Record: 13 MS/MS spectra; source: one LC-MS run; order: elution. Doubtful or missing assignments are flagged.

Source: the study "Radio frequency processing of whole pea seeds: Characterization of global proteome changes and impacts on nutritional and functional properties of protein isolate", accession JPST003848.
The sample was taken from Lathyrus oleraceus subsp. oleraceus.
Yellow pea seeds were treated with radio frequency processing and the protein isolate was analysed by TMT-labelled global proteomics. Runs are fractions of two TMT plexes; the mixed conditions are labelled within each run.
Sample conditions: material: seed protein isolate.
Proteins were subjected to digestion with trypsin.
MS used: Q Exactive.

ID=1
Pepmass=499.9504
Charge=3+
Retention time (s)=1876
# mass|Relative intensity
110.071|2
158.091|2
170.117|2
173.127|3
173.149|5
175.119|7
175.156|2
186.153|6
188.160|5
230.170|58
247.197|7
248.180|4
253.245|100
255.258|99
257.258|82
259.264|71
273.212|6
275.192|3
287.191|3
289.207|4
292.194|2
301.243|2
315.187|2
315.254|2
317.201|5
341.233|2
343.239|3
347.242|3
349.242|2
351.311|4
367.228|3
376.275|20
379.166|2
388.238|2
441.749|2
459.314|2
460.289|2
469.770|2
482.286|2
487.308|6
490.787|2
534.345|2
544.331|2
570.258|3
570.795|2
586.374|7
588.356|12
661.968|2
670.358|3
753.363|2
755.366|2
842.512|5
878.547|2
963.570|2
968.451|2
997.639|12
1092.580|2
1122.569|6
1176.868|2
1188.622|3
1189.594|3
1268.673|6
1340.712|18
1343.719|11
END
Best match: [+229.1629]-C[+45.9877]SSK[+229.1629]PDK[+229.1629] (0.85)
Assignments: 376.275 y1, 588.356 y3, 379.166 b1, 1122.569 b6, 230.170 intact tag

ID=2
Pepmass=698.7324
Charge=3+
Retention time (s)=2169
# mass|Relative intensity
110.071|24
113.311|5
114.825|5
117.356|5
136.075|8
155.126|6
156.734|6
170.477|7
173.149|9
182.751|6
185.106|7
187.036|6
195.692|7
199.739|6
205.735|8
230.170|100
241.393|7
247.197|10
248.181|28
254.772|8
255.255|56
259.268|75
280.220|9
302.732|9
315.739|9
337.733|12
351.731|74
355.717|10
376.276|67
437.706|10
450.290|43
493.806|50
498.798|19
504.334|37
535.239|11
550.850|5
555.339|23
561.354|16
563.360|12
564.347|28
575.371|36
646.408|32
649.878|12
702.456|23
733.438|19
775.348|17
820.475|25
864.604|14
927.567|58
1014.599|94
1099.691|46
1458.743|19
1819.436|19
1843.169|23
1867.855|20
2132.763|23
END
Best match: (tmt)-K(tmt)DGPASLM(ox)SSAAQK(tmt) (0.99)
Assignments: 376.276 y1, 504.334 y2, 575.371 y3, 646.408 y4, 733.438 y5, 820.475 y6, 702.456 b2, 351.731 b2++, 927.567 b5, 1014.599 b6, 564.347 b7++, 498.798 b6-H2O++, 555.339 b7-H2O++, 230.170 intact tag

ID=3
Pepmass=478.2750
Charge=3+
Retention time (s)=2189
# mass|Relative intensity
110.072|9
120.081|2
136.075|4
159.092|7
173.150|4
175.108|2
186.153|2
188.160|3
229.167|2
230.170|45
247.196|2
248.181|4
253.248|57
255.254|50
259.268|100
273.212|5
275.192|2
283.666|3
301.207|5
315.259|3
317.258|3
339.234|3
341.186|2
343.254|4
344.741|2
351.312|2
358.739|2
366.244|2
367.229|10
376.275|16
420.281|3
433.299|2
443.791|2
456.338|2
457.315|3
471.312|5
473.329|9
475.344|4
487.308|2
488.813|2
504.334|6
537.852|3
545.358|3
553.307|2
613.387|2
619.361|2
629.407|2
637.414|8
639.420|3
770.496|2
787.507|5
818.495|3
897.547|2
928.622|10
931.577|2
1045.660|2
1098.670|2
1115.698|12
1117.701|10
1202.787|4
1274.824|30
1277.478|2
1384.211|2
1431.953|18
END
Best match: (tmt)-HWQNYVK(tmt) (0.90)
Assignments: 376.275 y1, 475.344 y2, 367.229 b1, 553.307 b2, 341.186 b3++, 339.234 a1, 110.072 immonium H, 136.075 immonium Y, 159.092 immonium W, 230.170 intact tag

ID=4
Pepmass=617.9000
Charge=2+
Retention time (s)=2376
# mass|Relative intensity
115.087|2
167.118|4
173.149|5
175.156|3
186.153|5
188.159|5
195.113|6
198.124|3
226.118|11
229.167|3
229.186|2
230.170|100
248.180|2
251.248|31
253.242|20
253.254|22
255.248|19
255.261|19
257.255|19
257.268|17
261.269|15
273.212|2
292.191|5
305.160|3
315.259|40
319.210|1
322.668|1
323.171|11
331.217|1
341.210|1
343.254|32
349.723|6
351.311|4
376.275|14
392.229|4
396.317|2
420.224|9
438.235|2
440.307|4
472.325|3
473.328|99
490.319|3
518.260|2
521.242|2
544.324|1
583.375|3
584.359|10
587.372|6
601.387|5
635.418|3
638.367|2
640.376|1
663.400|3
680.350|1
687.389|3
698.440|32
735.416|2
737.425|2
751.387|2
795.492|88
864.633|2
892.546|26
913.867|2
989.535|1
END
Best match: (tmt)-LPPPQPK(tmt) (0.99)
Assignments: 376.275 y1, 473.328 y2, 601.387 y3, 698.440 y4, 349.723 y4++, 795.492 y5, 892.546 y6, 343.254 b1, 440.307 b2, 583.375 y3-H2O, 584.359 y3-NH3, 341.210 y4-NH3++, 315.259 a1, 167.118 internal-PP-CO, 195.113 internal-PP, 198.124 internal-PQ-CO, 226.118 internal-PQ, 323.171 internal-PPQ, 420.224 internal-PPPQ, 230.170 intact tag

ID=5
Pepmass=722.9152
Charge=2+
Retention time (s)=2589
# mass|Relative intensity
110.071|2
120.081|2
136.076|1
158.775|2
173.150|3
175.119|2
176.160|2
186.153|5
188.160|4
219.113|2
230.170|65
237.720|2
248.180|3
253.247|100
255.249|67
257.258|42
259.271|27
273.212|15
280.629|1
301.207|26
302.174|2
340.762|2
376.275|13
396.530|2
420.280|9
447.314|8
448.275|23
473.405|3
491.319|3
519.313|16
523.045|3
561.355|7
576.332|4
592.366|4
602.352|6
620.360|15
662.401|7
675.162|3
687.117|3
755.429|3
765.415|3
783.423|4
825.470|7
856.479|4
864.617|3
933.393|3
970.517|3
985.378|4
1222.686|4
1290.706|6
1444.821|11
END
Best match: (tmt)-AFATYTNAK(tmt) (0.99)
Assignments: 376.275 y1, 447.314 y2, 561.355 y3, 662.401 y4, 825.470 y5, 301.207 b1, 448.275 b2, 519.313 b3, 620.360 b4, 783.423 b5, 602.352 b4-H2O, 765.415 b5-H2O, 273.212 a1, 420.280 a2, 491.319 a3, 592.366 a4, 755.429 a5, 1444.821 parent, 120.081 immonium F, 136.076 immonium Y, 230.170 intact tag

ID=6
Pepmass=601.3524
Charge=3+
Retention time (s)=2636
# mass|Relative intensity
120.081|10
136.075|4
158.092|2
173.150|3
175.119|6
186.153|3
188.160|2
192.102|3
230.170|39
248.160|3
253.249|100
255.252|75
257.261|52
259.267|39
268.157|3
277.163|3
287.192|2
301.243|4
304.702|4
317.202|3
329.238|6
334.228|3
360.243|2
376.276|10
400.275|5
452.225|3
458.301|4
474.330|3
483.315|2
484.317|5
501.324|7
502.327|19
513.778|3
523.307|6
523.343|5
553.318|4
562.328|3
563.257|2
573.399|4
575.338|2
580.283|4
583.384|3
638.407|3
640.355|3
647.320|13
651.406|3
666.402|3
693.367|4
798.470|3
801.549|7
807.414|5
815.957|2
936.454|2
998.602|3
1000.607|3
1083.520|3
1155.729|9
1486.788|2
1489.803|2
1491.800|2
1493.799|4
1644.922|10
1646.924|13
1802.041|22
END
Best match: (tmt)-GTSGDK(tmt)FQFK(tmt) (0.90)
Assignments: 376.276 y1, 523.343 y2, 651.406 y3, 798.470 y4, 1155.729 y5, 287.192 b1, 647.320 b5, 640.355 b8++, 360.243 a2, 1802.041 parent, 120.081 immonium F, 230.170 intact tag

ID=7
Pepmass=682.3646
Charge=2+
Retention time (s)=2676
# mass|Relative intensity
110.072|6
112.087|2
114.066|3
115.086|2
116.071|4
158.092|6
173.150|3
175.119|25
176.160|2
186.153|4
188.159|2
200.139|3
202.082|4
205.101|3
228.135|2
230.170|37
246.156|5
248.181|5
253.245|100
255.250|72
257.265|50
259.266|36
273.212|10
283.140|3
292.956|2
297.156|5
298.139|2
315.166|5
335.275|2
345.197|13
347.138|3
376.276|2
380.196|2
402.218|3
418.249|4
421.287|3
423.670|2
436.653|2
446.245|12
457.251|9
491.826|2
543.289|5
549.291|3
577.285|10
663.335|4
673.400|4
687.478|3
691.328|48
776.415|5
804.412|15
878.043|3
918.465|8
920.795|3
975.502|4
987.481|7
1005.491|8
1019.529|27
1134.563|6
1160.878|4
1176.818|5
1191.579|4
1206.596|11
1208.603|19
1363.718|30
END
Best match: (tmt)-DTMNINSLAR (0.99)
Assignments: 175.119 y1, 246.156 y2, 673.400 y6, 1019.529 y9, 345.197 b1, 446.245 b2, 577.285 b3, 691.328 b4, 804.412 b5, 1005.491 b7, 158.092 y1-NH3, 543.289 y5-NH3, 987.481 b7-H2O, 418.249 a2, 549.291 a3, 663.335 a4, 776.415 a5, 1363.718 parent, 297.156 internal-INS-H2O, 315.166 internal-INS, 347.138 internal-TMN, 112.087 immonium R-NH3, 230.170 intact tag

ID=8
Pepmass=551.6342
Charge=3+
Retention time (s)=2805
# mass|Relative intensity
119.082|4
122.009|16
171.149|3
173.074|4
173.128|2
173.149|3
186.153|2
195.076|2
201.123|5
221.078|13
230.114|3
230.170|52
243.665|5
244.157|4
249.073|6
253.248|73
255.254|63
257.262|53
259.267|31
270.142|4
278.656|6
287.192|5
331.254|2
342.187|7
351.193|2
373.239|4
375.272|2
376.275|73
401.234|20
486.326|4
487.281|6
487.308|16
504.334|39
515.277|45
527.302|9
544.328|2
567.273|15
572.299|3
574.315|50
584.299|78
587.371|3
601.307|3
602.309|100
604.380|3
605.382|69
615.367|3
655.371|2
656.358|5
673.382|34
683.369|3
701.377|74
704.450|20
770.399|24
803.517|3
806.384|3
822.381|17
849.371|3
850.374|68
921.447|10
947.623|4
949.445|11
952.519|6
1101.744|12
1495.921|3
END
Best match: [+229.1629]-GNNSVC[+45.9877]VVTQK[+229.1629] (0.90)
Assignments: 376.275 y1, 504.334 y2, 605.382 y3, 704.450 y4, 803.517 y5, 952.519 y6, 287.192 b1, 401.234 b2, 515.277 b3, 602.309 b4, 701.377 b5, 850.374 b6, 949.445 b7, 486.326 y2-H2O, 487.308 y2-NH3, 244.157 y2-NH3++, 587.371 y3-H2O, 584.299 b4-H2O, 683.369 b5-H2O, 373.239 a2, 487.281 a3, 574.315 a4, 673.382 a5, 822.381 a6, 921.447 a7, 173.128 internal-VT-CO, 201.123 internal-VT, 221.078 internal-VC[+45.9877]-CO, 230.114 internal-TQ, 249.073 internal-VC[+45.9877], 230.170 intact tag

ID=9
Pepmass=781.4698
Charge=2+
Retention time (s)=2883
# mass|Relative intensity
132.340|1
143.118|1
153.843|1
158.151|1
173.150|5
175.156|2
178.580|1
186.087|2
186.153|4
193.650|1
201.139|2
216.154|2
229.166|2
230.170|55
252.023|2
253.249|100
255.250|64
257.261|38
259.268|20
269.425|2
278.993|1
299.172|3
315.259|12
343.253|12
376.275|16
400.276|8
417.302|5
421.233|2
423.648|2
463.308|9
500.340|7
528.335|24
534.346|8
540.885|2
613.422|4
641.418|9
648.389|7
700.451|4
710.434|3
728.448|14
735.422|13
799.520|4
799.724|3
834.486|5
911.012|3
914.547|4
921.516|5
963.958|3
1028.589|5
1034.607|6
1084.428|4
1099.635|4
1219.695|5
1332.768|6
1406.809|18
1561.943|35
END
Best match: (tmt)-LGQLSVSNASK(tmt) (0.99)
Assignments: 376.275 y1, 463.308 y2, 534.346 y3, 648.389 y4, 735.422 y5, 834.486 y6, 921.516 y7, 1034.607 y8, 1219.695 y10, 343.253 b1, 400.276 b2, 528.335 b3, 641.418 b4, 728.448 b5, 914.547 b7, 1028.589 b8, 1099.635 b9, 710.434 b5-H2O, 315.259 a1, 500.340 a3, 613.422 a4, 700.451 a5, 299.172 internal-GQL, 230.170 intact tag

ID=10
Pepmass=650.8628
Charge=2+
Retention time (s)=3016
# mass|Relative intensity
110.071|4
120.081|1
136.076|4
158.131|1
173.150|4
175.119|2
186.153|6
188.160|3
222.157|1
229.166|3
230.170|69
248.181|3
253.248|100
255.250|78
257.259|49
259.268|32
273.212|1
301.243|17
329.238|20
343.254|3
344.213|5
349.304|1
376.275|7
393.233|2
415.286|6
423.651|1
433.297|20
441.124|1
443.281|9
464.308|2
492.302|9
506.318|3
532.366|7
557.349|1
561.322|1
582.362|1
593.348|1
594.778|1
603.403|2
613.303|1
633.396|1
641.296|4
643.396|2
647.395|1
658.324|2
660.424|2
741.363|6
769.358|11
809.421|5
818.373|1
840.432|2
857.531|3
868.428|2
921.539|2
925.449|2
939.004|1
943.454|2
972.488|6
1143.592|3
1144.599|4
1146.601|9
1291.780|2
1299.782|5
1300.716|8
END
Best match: [+229.1629]-VYC[+45.9877]QVGK[+229.1629] (0.90)
Assignments: 376.275 y1, 433.297 y2, 532.366 y3, 660.424 y4, 809.421 y5, 972.488 y6, 329.238 b1, 492.302 b2, 641.296 b3, 769.358 b4, 868.428 b5, 925.449 b6, 415.286 y2-H2O, 643.396 y4-NH3, 301.243 a1, 464.308 a2, 613.303 a3, 741.363 a4, 840.432 a5, 1300.716 parent, 441.124 internal-YC[+45.9877]Q, 136.076 immonium Y, 230.170 intact tag

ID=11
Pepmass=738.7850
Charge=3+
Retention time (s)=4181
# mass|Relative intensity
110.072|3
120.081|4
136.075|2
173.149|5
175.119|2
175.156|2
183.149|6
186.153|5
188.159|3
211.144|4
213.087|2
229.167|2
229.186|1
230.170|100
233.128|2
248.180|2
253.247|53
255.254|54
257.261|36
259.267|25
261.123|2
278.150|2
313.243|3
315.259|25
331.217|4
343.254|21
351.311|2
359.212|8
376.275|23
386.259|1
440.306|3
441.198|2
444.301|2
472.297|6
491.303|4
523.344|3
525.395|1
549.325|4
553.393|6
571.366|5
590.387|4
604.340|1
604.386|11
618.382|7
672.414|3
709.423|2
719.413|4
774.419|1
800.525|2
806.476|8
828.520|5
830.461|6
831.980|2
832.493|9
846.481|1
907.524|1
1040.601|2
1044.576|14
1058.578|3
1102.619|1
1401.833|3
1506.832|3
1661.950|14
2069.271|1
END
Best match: (tmt)-IPIPYK(tmt)PDIDIDK(tmt) (0.99)
Assignments: 376.275 y1, 491.303 y2, 604.386 y3, 719.413 y4, 832.493 y5, 1044.576 y7, 1401.833 y8, 1661.950 y10, 343.254 b1, 440.306 b2, 553.393 b3, 315.259 a1, 525.395 a3, 441.198 internal-PDID, 618.382 internal-PYK(tmt), 828.520 internal-PIPYK(tmt), 830.461 internal-PYK(tmt)PD, 136.075 immonium Y, 230.170 intact tag

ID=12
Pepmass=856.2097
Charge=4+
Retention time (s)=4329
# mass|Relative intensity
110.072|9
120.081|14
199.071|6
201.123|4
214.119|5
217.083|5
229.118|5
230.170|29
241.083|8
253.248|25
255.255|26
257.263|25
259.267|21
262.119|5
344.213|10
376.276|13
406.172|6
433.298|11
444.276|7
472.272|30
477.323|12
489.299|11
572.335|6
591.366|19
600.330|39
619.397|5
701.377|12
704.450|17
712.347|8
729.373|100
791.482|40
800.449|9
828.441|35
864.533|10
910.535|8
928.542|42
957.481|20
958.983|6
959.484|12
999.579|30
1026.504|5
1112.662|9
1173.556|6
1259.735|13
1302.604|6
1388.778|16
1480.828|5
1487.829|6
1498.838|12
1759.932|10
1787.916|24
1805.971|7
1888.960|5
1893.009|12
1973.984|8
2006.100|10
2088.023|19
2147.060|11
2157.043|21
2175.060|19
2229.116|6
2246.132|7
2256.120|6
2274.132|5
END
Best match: [+229.1629]-K[+229.1629]GGYPPPQGASPYPGLEC[+45.9877]SGIIESVGK[+229.1629] (0.60)
Assignments: 376.276 y1, 433.298 y2, 619.397 y4, 864.533 b4, 1498.838 b11, 1480.828 b11-H2O, 230.170 intact tag
Likely also present: (tmt)-GGQQEVESEEQK(tmt)EGNSVLSGFNVEFLAHSLNTK(tmt) (5+), giving 344.213 b2, 472.272 b3, 477.323 y2, 591.366 y3, 600.330 b4, 704.450 y4, 729.373 b5, 791.482 y5, 828.441 b6, 928.542 y6, 957.481 b7, 999.579 y7, 1112.662 y8, 1173.556 b9, 1259.735 y9, 1302.604 b10, 1388.778 y10, 1787.916 b12, 1805.971 y14, 1893.009 y15, 1973.984 b14, 2006.100 y16, 2088.023 b15, 2175.060 b16, 2274.132 b17

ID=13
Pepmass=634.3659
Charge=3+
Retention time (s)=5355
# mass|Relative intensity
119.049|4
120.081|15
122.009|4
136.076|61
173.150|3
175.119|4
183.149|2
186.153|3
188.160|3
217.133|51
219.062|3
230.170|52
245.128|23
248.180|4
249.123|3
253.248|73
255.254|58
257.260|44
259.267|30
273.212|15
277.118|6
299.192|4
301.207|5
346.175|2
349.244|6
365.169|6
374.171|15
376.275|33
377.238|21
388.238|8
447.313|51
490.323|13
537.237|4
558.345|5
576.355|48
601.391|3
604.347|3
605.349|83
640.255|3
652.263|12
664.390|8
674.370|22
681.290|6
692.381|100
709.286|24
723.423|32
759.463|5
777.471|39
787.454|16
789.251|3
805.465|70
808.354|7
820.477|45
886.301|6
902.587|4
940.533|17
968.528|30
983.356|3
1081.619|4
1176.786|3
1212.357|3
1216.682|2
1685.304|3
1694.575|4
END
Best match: (tmt)-FLDSLYLPFEAK(tmt) (0.99)
Assignments: 376.275 y1, 447.313 y2, 576.355 y3, 723.423 y4, 820.477 y5, 377.238 b1, 490.323 b2, 605.349 b3, 692.381 b4, 805.465 b5, 968.528 b6, 1081.619 b7, 558.345 y3-H2O, 674.370 b4-H2O, 787.454 b5-H2O, 349.244 a1, 664.390 a4, 777.471 a5, 940.533 a6, 217.133 internal-PF-CO, 245.128 internal-PF, 249.123 internal-FE-CO, 277.118 internal-FE, 374.171 internal-PFE, 120.081 immonium F, 136.076 immonium Y, 230.170 intact tag